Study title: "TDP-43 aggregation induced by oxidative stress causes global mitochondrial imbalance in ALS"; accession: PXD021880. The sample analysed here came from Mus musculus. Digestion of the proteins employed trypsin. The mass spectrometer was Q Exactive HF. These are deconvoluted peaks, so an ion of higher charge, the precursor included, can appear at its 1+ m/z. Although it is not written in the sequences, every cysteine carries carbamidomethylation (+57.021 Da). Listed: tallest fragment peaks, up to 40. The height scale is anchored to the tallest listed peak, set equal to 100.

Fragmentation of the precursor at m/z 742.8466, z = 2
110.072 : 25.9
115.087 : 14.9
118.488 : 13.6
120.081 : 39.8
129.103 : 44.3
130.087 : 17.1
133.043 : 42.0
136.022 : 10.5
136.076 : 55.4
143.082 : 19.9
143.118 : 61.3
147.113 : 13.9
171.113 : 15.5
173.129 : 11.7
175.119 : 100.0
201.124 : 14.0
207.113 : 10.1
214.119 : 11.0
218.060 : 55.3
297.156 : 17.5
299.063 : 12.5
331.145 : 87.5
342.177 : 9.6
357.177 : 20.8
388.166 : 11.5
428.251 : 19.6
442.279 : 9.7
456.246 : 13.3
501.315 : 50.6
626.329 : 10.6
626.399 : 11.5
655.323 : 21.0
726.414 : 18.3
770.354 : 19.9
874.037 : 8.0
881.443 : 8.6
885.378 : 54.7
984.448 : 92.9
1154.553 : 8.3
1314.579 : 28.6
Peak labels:
* 133.043 = C(cam) immonium
* 136.076 = Y immonium
* 143.118 = a2
* 171.113 = b2
* 175.119 = y1
* 218.060 = internal-CG
* 331.145 = b3
* 388.166 = b4
* 655.323 = y5
* 770.354 = y6
* 885.378 = y7
* 984.448 = y8
* 1154.553 = y10
* 1314.579 = y11
Candidate: AVCGLVDDYSMVR
Match confidence: confident
Formula: C62H101N17O21S2
Precursor mass error: -0.9 ppm
Intensity explained: 59%
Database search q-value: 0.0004
Source protein: GPN-loop GTPase 3 (Gpn3, Q9D3W4)
Location: 217-229
Organism: Mus musculus
Stretches of unproven order: A1-V2, Y9-V12